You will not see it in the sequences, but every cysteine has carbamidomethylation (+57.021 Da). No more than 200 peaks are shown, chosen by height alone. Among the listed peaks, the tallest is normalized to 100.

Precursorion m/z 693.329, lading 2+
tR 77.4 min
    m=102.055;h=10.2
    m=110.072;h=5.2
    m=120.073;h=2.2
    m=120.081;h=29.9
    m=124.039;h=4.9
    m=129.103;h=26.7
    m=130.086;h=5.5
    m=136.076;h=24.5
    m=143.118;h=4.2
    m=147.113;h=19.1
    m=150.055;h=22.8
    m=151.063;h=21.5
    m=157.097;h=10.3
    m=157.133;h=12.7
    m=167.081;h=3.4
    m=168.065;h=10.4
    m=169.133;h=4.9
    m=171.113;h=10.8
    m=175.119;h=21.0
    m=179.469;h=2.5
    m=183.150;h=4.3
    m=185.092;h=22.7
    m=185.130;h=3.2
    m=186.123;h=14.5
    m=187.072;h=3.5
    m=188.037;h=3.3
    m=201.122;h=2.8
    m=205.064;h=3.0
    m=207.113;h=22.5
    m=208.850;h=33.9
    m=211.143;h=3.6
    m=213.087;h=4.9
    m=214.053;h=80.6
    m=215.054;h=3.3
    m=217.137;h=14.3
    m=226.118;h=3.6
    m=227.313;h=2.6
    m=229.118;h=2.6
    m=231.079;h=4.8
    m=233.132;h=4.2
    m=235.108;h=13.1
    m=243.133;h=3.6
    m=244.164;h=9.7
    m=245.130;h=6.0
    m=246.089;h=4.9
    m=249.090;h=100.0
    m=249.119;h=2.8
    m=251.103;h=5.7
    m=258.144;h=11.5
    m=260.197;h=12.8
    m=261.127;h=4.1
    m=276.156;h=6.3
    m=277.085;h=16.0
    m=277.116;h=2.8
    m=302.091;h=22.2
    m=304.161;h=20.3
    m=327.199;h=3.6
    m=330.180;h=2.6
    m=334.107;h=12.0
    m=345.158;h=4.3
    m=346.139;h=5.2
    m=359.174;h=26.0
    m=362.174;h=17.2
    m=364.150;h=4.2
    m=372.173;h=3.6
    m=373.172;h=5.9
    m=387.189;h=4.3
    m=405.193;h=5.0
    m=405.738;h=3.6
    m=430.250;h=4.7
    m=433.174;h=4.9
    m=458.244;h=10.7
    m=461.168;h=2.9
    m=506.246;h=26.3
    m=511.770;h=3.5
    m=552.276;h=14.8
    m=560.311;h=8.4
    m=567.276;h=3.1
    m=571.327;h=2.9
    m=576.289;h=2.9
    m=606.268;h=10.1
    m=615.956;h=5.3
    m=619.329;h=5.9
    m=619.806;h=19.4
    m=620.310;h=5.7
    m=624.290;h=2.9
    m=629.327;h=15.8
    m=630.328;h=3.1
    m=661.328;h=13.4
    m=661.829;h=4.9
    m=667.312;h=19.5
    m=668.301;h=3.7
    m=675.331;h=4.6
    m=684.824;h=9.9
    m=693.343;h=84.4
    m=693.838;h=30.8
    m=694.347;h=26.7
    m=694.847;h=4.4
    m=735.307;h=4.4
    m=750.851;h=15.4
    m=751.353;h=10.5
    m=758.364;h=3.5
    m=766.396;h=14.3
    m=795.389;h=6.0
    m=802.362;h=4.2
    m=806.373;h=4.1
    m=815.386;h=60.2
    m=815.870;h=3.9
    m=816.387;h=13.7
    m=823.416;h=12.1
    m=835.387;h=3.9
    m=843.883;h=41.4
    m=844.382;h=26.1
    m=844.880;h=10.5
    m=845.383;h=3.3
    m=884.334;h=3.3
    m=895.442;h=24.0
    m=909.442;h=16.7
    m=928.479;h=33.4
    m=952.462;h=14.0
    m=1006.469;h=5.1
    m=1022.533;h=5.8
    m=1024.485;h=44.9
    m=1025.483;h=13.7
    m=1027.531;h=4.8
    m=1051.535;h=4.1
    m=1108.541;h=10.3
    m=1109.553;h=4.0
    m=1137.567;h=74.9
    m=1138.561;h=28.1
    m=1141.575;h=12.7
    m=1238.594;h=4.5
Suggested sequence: TM[Oxidation]IEEFLTEEK
Confidence in the match: confident, 99%
Mods: oxidation on M2 | Molecular formula: C60H96N12O23S | Share of listed intensity explained: 30% | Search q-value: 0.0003 | Order not shown by the fragments: T1-M2
Peak assignments: 249.090: b2; 1137.567: y9; 1024.485: y8; 120.081: imm F; 1138.561: y9 iso1; 129.103: y1-H2O; 506.246: y4; 895.442: y7; 185.092: b2-CH4SO; 147.113: y1; 362.174: b3; 766.396: y6; 1025.483: y8 iso1; 661.328: prec-CH4SO++; 258.144: y2-H2O; 102.055: imm E; 276.156: y2; 619.329: y5; 130.086: y1-NH3; 1006.469: y8-H2O; 405.193: y3; 661.829: prec-CH4SO++ iso1; 231.079: b2-H2O; 387.189: y3-H2O; 372.173: int(IEE)
Likely interfering peptide: IMNVLGEPIDER [z=2] - 175.119: y1; 245.130: b2; 304.161: y2; 359.174: b3; 458.244: b4; 571.327: b5; 629.327: y5; 758.364: y6; 815.386: y7; 928.479: y8

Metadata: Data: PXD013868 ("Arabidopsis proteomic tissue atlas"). The sample comes from Arabidopsis thaliana. Sample conditions: strain: Columbia-0; genotype: wild type. The digesting enzyme was trypsin. The instrument in this experiment was Q Exactive HF; ions were fragmented by HCD.